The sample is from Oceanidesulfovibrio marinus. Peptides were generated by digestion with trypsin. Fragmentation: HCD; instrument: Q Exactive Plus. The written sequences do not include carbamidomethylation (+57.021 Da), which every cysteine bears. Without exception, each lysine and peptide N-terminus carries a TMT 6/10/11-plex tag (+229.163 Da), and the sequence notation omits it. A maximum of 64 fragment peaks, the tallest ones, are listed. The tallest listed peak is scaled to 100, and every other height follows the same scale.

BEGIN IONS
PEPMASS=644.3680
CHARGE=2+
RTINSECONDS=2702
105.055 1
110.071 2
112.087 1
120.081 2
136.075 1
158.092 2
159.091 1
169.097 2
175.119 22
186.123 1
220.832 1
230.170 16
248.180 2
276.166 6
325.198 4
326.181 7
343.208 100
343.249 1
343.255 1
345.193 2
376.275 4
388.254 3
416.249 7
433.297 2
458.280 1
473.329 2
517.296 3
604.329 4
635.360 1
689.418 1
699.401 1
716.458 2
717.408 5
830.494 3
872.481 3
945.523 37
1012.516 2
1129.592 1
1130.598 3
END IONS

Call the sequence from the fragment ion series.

Charge 2+ and m/z 644.3680 put the neutral mass of the precursor at 1286.721 Da.

From the C-terminus, the y series, with water plus one proton (19.018) as its origin:
y1 175.119: +156.101 = R
y3 343.208: +168.089 = a gap consistent with A + P
y 872.481: +529.273 = a gap (residues unknown)
Delta mass, final y ion to intact peptide (MH+): 415.25 = W with the terminal +229.16

b-ion series, N-terminus onward, starting at 1.007 (a proton):
b1 416.249: +415.242 = W with the terminal +229.16
b2 517.296: +101.047 = T
b3 604.329: +87.033 = S
b4 717.408: +113.079 = L/I
b5 830.494: +113.086 = L/I
b6 945.523: +115.029 = D
What is left from the last b ion to MH+ less water: 324.20 = a gap (residues unknown)

Partial sequence: WTSLLD[gap 168.089]R. L stands for leucine or isoleucine, which have the same mass.

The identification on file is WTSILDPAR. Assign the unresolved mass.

Gap 168.089 -> PA (168.090)
The whole peptide comes to 1286.719 Da, against 1286.721 measured.

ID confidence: secure
Peak annotations: 112.09 -> immonium R-17; 158.09 -> y1-17; 159.09 -> immonium W; 169.10 -> internal PA; 175.12 -> y1; 230.17 -> intact tag; 325.20 -> y3-18; 326.18 -> y3-17; 343.21 -> y3; 388.25 -> a1; 416.25 -> b1; 517.30 -> b2; 604.33 -> b3; 635.36 -> prec-18(2+); 689.42 -> a4; 699.40 -> b4-18; 717.41 -> b4; 830.49 -> b5; 872.48 -> y8; 945.52 -> b6